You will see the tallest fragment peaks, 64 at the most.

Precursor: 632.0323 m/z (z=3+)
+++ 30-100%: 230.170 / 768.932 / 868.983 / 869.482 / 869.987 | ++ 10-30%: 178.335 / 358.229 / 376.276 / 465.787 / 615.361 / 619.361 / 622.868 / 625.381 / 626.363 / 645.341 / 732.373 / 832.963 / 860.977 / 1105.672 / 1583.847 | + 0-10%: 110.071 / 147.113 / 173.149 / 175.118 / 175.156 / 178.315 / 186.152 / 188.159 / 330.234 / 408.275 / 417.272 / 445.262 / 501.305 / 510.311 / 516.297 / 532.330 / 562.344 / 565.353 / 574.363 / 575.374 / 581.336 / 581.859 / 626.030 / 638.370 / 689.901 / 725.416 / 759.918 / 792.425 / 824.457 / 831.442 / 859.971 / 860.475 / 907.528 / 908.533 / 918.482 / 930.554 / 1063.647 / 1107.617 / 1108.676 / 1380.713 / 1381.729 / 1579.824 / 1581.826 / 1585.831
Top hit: [TMT6plex]-QSAESVSK[TMT6plex]GGEK[TMT6plex], very strong
PTMs: a TMT 6/10/11-plex tag on the N-terminus, a TMT 6/10/11-plex tag on K8 and a TMT 6/10/11-plex tag on K12
Chemical formula: C72[13C]12H143N18[15N]3O27
Theoretical neutral mass: 1893.0776 Da
Cleavages seen: 10 of 11
Organism: Homo sapiens
Observed mass: 1893.075 Da
Interpreted peaks: 230.170: intact tag, 330.234: a1, 358.229: b1, 376.276: y1, 445.262: b2, 516.297: b3, 532.330: y6++, 562.344: y3, 581.859: y7++, 619.361: y4, 625.381: y8++, 626.030: prec-H2O+++, 626.363: prec-NH3+++, 638.370: b8++, 645.341: b4, 689.901: y9++, 725.416: y10++, 732.373: b5, 759.918: b11++, 768.932: y11++, 831.442: b6, 918.482: b7, 1063.647: y6

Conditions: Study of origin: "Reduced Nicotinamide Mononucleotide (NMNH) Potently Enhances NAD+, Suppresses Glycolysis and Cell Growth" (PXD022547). The sample originates from Homo sapiens. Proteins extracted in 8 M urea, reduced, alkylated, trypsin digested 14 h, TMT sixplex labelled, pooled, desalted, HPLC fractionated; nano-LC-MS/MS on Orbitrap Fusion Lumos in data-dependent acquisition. The sample: material: cultured cells. Protein digestion was performed with trypsin. Instrument: Orbitrap Fusion Lumos, HCD.